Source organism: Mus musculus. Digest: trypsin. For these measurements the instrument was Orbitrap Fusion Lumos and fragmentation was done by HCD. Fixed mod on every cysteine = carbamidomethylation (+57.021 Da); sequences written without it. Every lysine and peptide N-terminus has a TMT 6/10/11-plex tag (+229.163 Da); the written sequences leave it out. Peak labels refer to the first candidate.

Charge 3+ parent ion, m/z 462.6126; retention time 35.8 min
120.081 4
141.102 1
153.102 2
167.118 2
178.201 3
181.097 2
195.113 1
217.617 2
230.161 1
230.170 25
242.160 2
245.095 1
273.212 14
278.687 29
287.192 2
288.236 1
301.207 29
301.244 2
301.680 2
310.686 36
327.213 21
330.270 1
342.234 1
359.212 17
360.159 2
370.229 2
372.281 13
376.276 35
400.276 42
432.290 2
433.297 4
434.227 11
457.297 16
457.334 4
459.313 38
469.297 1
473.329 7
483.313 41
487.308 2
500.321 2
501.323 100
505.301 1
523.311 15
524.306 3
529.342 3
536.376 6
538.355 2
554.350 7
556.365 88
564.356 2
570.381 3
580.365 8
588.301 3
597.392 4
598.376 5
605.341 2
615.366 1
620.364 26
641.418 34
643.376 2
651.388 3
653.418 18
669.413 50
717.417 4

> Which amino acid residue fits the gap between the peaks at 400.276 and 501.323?
The gap comes to 101.047. The residue that fits is threonine (T), residue mass 101.048.

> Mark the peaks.
int PP-CO at 167.118, int PP at 195.113, intact tag at 230.170, int PM(+15.99) at 245.095, a1 at 273.212, y3-CH4SO^2+ at 278.687, b1 at 301.207, y3^2+ at 310.686, y4-CH4SO^2+ at 327.213, y4^2+ at 359.212, a2 at 372.281, y1 at 376.276, b2 at 400.276, y2-CH4SO at 459.313, a3 at 473.329, b3-H2O at 483.313, b3 at 501.323, y2-H2O at 505.301, y2 at 523.311, y3-CH4SO at 556.365, a4 at 570.381, b4-H2O at 580.365, b4 at 598.376, y3 at 620.364, a5 at 641.418, y4-CH4SO at 653.418, b5 at 669.413, y4 at 717.417

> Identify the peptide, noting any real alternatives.
AVTPAPPM(+15.99)K
Certainty: 0.99

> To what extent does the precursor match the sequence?
Calculated m/z 462.6124 implies an error of +0.4 ppm.

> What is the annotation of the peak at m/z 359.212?
It is y4^2+ at m/z 359.212: the last 4 residues (PPMK), charge 2+.